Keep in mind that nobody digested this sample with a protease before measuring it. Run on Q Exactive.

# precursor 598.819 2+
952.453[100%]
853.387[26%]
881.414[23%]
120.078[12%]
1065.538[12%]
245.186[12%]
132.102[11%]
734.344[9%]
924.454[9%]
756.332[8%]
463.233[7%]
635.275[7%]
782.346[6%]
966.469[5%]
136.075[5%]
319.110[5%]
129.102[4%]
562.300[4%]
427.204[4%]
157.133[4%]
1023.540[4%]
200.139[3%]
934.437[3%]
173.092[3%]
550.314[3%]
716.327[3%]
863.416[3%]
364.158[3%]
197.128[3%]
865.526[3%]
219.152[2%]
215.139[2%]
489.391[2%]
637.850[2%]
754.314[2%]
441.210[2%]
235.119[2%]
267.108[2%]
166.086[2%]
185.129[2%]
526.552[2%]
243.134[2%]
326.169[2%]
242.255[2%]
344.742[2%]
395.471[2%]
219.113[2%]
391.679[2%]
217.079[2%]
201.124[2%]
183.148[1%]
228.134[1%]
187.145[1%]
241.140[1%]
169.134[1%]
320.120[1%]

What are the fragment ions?
y1 at 132.10 | y2 at 245.19 | b2 at 197.13 | b4 at 463.23 | b5 at 562.30 | b7 at 734.34 | b8 at 881.41 | b8(2+) at 441.21 | b9 at 952.45 | b10 at 1065.54 | b7-18 at 716.33 | b9-18 at 934.44 | a2 at 169.13 | a9 at 924.45 | int. AI-28 at 157.13 | int. AI at 185.13 | int. FA at 219.11 | int. PH at 235.12 | int. HE at 267.11 | int. PHE at 364.16 | int. PHEVGD at 635.28 | imm. F at 120.08

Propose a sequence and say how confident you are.
VPHEVGDFAIL, probability 99%